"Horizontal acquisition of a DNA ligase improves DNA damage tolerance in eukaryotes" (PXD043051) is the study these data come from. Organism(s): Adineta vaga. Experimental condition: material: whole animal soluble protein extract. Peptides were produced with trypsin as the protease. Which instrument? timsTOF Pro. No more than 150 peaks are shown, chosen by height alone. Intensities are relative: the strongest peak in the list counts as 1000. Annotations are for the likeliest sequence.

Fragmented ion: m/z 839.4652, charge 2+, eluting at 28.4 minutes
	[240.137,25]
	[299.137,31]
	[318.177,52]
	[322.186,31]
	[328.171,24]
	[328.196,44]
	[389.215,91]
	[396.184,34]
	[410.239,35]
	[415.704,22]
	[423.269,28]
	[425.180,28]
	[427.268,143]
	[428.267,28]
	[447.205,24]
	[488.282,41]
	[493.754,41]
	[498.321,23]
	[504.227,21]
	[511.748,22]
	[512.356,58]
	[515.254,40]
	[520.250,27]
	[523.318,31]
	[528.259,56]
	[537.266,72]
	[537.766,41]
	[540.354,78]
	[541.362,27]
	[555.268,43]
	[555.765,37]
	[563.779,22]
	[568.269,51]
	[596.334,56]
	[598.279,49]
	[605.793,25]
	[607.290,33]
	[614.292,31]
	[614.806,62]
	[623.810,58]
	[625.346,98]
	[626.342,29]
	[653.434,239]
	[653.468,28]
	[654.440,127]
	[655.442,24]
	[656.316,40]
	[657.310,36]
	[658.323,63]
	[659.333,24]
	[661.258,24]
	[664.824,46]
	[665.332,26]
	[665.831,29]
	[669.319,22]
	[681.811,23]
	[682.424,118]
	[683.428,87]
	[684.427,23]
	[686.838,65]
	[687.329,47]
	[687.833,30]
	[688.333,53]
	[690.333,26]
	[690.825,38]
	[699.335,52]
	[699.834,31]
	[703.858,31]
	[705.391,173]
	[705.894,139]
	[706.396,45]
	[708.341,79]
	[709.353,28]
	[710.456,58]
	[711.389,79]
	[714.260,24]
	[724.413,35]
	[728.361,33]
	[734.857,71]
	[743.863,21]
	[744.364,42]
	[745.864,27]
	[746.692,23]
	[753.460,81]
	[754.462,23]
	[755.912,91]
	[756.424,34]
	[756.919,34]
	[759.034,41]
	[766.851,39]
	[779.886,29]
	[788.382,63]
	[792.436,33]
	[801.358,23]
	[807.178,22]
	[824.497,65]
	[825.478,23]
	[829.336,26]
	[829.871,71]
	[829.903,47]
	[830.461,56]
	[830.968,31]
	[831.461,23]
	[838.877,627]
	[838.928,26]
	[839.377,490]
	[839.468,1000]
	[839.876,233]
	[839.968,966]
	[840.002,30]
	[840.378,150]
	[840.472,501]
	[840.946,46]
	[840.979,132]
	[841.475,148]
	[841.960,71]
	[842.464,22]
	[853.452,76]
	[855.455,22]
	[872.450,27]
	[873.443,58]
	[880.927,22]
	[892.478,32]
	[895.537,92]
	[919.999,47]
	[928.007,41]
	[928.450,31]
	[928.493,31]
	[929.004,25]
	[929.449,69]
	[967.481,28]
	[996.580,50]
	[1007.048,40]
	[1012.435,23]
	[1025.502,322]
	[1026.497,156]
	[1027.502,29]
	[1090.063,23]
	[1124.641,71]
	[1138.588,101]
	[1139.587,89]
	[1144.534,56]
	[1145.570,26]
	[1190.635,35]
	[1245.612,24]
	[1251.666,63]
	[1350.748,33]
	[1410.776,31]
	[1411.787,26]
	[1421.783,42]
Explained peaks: 240.137: b2-NH3 | 318.177: y3 | 328.196: b3 | 389.215: y4 | 410.239: b4-NH3 | 427.268: b4 | 488.282: y5 | 512.356: a5 | 523.318: b5-NH3 | 540.354: b5 | 541.362: b5 isotope | 625.346: y6 | 653.434: b6 | 654.440: b6 isotope | 655.442: b6 2nd isotope | 710.456: b7 | 711.389: y14++ | 724.413: y7 | 825.478: b8 | 830.461: prec-H2O++ | 830.968: prec-H2O++ isotope | 839.468: prec++ | 839.968: prec++ isotope | 840.472: prec++ 2nd isotope | 840.979: prec++ 3rd isotope | 853.452: y8 | 1025.502: y10 | 1026.497: y10 isotope | 1027.502: y10 2nd isotope | 1138.588: y11 | 1139.587: y11 isotope | 1190.635: b11 | 1251.666: y12 | 1350.748: y13 | 1421.783: y14
Hits:
1. AK[Carbamidomethyl]AVLIGDEVHVAGNK [toss-up]
2. [Carbamidomethyl]-AKAVLIGDEVHVAGNK [long shot]
The fragments leave the site open.
Neutral mass: 1676.916 Da